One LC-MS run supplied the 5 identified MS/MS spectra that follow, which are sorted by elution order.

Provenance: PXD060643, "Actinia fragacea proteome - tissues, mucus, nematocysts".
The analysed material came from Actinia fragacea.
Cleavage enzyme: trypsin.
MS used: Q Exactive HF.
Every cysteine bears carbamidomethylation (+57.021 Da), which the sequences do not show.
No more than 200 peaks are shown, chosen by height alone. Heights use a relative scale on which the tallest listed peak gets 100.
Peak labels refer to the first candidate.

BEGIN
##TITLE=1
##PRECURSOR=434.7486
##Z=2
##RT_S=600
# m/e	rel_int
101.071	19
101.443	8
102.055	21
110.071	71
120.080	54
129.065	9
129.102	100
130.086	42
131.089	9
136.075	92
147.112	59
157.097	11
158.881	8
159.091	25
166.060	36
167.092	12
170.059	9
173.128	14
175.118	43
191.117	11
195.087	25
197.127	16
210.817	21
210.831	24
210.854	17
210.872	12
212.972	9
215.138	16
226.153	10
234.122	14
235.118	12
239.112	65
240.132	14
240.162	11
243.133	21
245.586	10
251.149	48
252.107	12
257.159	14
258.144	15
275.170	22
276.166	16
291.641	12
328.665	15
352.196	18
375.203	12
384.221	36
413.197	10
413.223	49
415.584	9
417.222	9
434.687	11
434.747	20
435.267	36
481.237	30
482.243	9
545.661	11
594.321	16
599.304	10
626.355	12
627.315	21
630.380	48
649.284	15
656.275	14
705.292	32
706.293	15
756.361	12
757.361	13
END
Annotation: 101.071: immonium Q; 102.055: immonium E; 110.071: immonium H; 129.102: y1-H2O; 130.086: y1-NH3; 131.089: y1-NH3 M+1; 147.112: y1; 239.112: b2; 257.159: y2-H2O; 258.144: y2-NH3; 275.170: y2; 352.196: b3; 384.221: y6²⁺; 434.747: precursor²⁺; 481.237: b4; 482.243: b4 M+1; 594.321: b5; 630.380: y5
Sequence: THLEIQK
Confidence in the match: 0.98
Competing matches: none in contention
Molecular formula: C38H65N11O12
Calculated monoisotopic mass: 867.4814 Da
Explained intensity: 39%
Bonds covered: 6 of 6

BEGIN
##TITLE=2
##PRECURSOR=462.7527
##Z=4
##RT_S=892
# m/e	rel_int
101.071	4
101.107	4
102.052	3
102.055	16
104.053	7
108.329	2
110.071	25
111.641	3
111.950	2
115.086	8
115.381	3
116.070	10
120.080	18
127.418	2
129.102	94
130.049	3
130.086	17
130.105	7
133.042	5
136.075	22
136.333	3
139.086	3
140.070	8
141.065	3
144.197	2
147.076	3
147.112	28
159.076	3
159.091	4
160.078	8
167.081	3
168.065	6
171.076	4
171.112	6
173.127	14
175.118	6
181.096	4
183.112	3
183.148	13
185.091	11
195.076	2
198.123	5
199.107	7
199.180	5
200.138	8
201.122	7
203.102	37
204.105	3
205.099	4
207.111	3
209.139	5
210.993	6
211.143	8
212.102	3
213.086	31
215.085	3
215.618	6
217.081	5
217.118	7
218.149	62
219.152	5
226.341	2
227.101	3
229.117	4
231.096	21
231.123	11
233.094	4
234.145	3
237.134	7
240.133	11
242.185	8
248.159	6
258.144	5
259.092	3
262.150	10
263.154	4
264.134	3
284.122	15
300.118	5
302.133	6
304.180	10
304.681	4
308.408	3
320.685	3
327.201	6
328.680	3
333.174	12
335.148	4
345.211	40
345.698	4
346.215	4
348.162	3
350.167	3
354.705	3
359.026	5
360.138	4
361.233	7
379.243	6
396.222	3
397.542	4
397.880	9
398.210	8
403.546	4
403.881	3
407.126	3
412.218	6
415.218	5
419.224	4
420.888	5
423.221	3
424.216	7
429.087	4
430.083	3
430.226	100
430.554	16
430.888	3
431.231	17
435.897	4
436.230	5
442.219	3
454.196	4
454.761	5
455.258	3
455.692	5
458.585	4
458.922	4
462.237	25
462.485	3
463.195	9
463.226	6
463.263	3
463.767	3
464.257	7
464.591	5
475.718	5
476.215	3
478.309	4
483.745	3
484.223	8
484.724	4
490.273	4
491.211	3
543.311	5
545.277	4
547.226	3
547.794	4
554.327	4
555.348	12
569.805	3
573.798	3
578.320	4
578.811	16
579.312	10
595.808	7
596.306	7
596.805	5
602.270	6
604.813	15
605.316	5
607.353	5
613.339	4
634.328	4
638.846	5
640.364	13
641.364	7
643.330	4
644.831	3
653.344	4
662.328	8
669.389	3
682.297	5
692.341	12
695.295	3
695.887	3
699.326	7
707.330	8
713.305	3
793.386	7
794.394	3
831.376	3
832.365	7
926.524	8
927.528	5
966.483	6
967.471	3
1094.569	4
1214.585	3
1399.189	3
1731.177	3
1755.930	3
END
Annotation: 101.107: immonium K; 102.055: immonium E; 110.071: immonium H; 129.102: y1-H2O; 130.086: y1-NH3; 130.105: y1-H2O M+1; 147.112: y1; 200.138: y2-H2O; 201.122: y2-NH3; 215.618: y4²⁺; 218.149: y2; 219.152: y2 M+1; 242.185: b2; 284.122: internal-PDA; 304.180: b5²⁺; 304.681: b5²⁺ M+1; 320.685: y6²⁺; 333.174: y3; 345.698: b6-H2O²⁺; 354.705: b6²⁺; 360.138: internal-ETE; 361.233: b3-H2O; 379.243: b3; 403.546: b10³⁺; 403.881: b10³⁺ M+1; 412.218: y4-H2O; 419.224: b7²⁺; 423.221: internal-PLPD; 430.226: y4; 431.231: y4 M+1; 435.897: b11³⁺; 436.230: b11³⁺ M+1; 478.309: b4; 483.745: b8²⁺; 543.311: y5; 547.794: b9²⁺; 595.808: b10-H2O²⁺; 596.306: b10-H2O²⁺ M+1; 596.805: b10-H2O²⁺ M+2; 604.813: b10²⁺; 605.316: b10²⁺ M+1; 607.353: b5; 640.364: y6; 641.364: y6 M+1; 644.831: b11-NH3²⁺; 653.344: b11²⁺; 966.483: b8; 1094.569: b9
Sequence: LKHVETEEKNPLPDAK
Confidence in the match: 0.99
Competing matches: none in contention
Molecular formula: C81H134N22O27
Calculated monoisotopic mass: 1846.9789 Da
Explained intensity: 41%
Bonds covered: 14 of 15

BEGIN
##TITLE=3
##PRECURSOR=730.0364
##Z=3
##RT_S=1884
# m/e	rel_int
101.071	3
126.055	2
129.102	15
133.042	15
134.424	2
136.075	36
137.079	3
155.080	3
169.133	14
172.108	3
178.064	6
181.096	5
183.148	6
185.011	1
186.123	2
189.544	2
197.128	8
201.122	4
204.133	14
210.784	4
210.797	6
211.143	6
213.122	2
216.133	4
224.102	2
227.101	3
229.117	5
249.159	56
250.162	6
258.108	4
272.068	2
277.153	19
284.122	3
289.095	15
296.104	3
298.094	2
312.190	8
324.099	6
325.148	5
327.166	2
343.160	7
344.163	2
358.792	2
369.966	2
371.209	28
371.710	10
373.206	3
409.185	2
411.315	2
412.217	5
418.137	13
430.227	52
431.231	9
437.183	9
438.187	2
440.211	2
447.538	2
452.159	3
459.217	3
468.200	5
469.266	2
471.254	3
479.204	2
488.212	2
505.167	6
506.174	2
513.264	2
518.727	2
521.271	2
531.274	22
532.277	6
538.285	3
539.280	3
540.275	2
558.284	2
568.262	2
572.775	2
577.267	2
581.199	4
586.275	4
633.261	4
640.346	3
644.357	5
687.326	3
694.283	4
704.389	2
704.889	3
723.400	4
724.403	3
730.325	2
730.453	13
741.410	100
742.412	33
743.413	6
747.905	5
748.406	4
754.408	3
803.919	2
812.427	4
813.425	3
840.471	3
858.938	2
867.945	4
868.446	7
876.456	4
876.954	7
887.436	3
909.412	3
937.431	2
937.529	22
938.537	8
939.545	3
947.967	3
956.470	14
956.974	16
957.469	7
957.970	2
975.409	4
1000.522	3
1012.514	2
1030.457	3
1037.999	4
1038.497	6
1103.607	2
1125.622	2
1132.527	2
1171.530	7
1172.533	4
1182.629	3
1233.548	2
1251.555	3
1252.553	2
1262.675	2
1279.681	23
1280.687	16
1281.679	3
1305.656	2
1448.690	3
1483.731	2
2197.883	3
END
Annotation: 101.071: immonium Q; 129.102: y1-H2O; 133.042: immonium C(cam); 136.075: immonium Y; 137.079: immonium Y M+1; 155.080: internal-PG; 169.133: internal-PV-CO; 183.148: internal-PI-CO; 186.123: y2-H2O; 197.128: internal-PV; 204.133: y2; 211.143: internal-PI; 216.133: internal-SK; 227.101: internal-PE; 249.159: a2; 250.162: a2 M+1; 258.108: internal-QE; 277.153: b2; 284.122: internal-PEG; 312.190: internal-PIT; 371.209: y7²⁺; 371.710: y7²⁺ M+1; 412.217: y4-H2O; 430.227: y4; 431.231: y4 M+1; 469.266: y9²⁺; 513.264: y5-H2O; 531.274: y5; 532.277: y5 M+1; 538.285: internal-PITPE; 644.357: y6; 723.400: y7-H2O; 724.403: y7-H2O M+1; 741.410: y7; 742.412: y7 M+1; 743.413: y7 M+2; 840.471: y8; 937.529: y9; 938.537: y9 M+1; 939.545: y9 M+2; 947.967: y18-NH3²⁺; 956.470: y18²⁺; 956.974: y18²⁺ M+1; 957.469: y18²⁺ M+2; 957.970: y18²⁺ M+3; 1037.999: y19²⁺; 1038.497: y19²⁺ M+1; 1233.548: b11-H2O; 1251.555: b11; 1252.553: b11 M+1
Sequence: LYSQESKPGCTPVPITPEGK
Confidence in the match: 0.90
Competing matches: none in contention
Molecular formula: C96H154N24O32S
Calculated monoisotopic mass: 2187.0882 Da
Explained intensity: 64%
Bonds covered: 9 of 19
Likely co-fragmented peptide: SSGNIIAATEAAPEK [z=2] - 373.206: y3; 459.217: b5; 887.436: y9; 1000.522: y10

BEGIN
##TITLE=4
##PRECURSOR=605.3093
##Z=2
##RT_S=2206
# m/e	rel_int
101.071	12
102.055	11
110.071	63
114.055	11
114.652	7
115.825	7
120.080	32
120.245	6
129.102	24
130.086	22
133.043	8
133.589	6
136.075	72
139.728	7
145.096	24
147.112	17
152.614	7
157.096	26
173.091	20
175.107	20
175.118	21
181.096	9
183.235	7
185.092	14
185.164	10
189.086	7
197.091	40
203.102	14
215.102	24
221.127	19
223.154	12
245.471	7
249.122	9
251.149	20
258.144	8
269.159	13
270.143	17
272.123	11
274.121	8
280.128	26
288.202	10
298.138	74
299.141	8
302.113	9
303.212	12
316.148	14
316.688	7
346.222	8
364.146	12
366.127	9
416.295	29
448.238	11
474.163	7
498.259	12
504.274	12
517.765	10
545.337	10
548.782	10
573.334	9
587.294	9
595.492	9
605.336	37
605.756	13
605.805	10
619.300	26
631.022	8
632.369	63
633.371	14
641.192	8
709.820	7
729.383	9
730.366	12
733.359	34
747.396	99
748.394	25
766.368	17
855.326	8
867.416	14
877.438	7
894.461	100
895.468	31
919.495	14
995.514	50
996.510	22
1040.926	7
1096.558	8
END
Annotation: 102.055: immonium E; 114.055: b1; 120.080: immonium F; 129.102: y1-H2O; 130.086: y1-NH3; 147.112: y1; 175.107: internal-TT-CO; 185.092: internal-TT-H2O; 197.091: b2-H2O; 203.102: internal-TT; 215.102: b2; 221.127: internal-TF-CO; 249.122: internal-TF; 298.138: b3-H2O; 299.141: b3-H2O M+1; 303.212: y2; 316.148: b3; 316.688: y5²⁺; 364.146: internal-TFD; 416.295: y3; 498.259: y8²⁺; 545.337: y4; 548.782: y9²⁺; 632.369: y5; 633.371: y5 M+1; 729.383: y6-H2O; 730.366: y6-NH3; 747.396: y6; 748.394: y6 M+1; 877.438: y7-NH3; 894.461: y7; 895.468: y7 M+1; 995.514: y8; 996.510: y8 M+1; 1096.558: y9
Sequence: (ac)-ATTFDSELRK
Confidence in the match: 0.99
Competing matches: none in contention
Molecular formula: C52H84N14O19
Calculated monoisotopic mass: 1208.6037 Da
Explained intensity: 54%
Bonds covered: 9 of 9

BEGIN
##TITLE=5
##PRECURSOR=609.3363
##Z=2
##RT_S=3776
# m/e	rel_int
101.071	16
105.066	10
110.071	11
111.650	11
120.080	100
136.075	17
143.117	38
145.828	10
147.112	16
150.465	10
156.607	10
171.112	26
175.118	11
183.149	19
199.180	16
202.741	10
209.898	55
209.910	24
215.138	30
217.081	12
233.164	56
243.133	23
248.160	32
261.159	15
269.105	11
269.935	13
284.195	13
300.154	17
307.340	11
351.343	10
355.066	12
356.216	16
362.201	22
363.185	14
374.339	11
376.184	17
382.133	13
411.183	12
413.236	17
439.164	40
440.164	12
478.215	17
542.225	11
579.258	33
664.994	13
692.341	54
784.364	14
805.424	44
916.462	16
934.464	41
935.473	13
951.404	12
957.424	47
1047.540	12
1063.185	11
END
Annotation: 143.117: a2; 147.112: y1; 171.112: b2; 248.160: y2; 284.195: b3; 356.216: internal-LIE; 363.185: y3; 413.236: b4; 478.215: y4; 579.258: y5; 692.341: y6; 805.424: y7; 916.462: y8-H2O; 934.464: y8; 935.473: y8 M+1; 1047.540: y9
Sequence: GLIELITDDTK
Confidence in the match: 0.99
Competing matches: none in contention
Molecular formula: C53H92N12O20
Calculated monoisotopic mass: 1216.6551 Da
Explained intensity: 34%
Bonds covered: 9 of 10